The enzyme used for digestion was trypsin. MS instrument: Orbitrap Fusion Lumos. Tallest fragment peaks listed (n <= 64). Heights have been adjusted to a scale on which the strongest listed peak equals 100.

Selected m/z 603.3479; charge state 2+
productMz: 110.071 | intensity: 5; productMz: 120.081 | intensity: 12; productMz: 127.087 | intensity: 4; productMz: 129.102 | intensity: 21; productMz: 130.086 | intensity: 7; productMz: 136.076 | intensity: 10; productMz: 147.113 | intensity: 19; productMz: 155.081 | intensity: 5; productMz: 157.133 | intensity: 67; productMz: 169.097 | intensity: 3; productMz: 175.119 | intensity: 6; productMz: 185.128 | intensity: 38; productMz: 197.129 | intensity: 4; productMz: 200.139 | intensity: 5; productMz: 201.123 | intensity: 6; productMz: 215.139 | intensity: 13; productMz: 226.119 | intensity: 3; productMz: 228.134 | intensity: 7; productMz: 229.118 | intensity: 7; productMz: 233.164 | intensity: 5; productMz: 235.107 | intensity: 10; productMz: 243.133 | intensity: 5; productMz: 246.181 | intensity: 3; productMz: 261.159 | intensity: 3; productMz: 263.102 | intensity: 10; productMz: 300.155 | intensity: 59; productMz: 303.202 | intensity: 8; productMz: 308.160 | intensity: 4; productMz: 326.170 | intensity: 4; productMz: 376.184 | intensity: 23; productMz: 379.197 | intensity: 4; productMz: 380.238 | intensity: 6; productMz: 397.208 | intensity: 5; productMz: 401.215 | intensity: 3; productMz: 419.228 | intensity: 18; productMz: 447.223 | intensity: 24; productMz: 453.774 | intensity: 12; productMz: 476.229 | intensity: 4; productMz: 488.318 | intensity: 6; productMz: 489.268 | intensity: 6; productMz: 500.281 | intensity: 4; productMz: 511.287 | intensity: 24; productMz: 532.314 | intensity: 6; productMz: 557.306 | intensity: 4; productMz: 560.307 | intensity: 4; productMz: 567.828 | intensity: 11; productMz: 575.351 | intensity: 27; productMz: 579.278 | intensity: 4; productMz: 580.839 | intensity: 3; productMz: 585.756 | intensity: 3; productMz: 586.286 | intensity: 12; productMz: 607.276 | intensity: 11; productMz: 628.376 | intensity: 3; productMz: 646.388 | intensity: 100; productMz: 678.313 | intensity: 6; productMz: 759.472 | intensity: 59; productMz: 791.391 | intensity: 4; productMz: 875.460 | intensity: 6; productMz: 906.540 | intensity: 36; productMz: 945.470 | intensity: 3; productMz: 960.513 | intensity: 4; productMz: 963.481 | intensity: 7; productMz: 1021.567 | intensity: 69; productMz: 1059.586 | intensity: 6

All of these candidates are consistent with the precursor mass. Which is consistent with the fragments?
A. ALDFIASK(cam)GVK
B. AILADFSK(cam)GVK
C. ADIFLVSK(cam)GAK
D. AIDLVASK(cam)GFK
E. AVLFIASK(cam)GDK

The answer is A. Totals of matched b and y ions: 19 for A, 12 for B, 11 for C, 9 for D and 3 for E.

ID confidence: good, 90%
Fragment assignments: 120.081 = imm(F) | 129.102 = y1-H2O | 130.086 = y1-NH3 | 147.113 = y1 | 157.133 = a2 | 185.128 = b2 | 201.123 = int(LD-CO) | 229.118 = int(LD) | 233.164 = int(FI-CO) | 235.107 = int(DF-CO) | 246.181 = y2 | 261.159 = int(FI) | 263.102 = int(DF) | 300.155 = b3 | 303.202 = y3 | 376.184 = int(LDF) | 380.238 = y7^2 | 401.215 = int(ASK(cam)G) | 419.228 = a4 | 447.223 = b4 | 453.774 = y8^2 | 488.318 = y4 | 489.268 = int(LDFI) | 511.287 = y9^2 | 532.314 = a5 | 560.307 = b5 | 567.828 = y10^2 | 575.351 = y5 | 628.376 = y6-H2O | 646.388 = y6 | 759.472 = y7 | 906.540 = y8 | 960.513 = b9 | 1021.567 = y9 | 1059.586 = b10